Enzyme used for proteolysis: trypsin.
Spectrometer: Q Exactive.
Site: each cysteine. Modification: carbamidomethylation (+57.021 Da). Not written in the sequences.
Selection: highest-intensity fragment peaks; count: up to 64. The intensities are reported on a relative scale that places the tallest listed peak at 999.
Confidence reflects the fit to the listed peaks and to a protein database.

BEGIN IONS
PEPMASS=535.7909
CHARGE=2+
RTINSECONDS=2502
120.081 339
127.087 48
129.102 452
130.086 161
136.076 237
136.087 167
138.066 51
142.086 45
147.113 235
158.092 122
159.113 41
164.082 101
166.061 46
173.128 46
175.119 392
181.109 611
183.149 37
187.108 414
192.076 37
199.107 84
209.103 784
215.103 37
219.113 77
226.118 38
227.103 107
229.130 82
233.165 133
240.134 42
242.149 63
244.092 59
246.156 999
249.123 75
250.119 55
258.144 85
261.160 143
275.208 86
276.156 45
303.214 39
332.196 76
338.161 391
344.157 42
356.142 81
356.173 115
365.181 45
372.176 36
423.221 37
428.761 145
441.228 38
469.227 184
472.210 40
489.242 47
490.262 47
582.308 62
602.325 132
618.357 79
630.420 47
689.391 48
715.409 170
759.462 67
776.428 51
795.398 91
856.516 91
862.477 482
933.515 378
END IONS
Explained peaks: y1 +R 175.119, y2 +A 246.156, y4 +QD 489.242, y5 +L 602.325, y6 +I 715.409, y7 +F 862.477, y8 +A 933.515, b2 +HA 209.103, b3 +F 356.173, y1-NH3 158.092, y2-NH3 229.130, y3-NH3 344.157, y4-NH3 472.210, b3-H2O 338.161, a2 181.109, internal-AF 219.113, internal-FI-CO 233.165, internal-LQ 242.149, internal-QD 244.092, internal-FI 261.160, internal-AFI 332.196, imm(F) 120.081
Interpretation: HAFILQDAR
Match confidence: 99%
Lower-ranked matches: none found
Molecular formula: C48H75N15O13
Mass error: +0.3 ppm
Bonds covered: 7 of 8
Precursor neutral mass: 1069.567 Da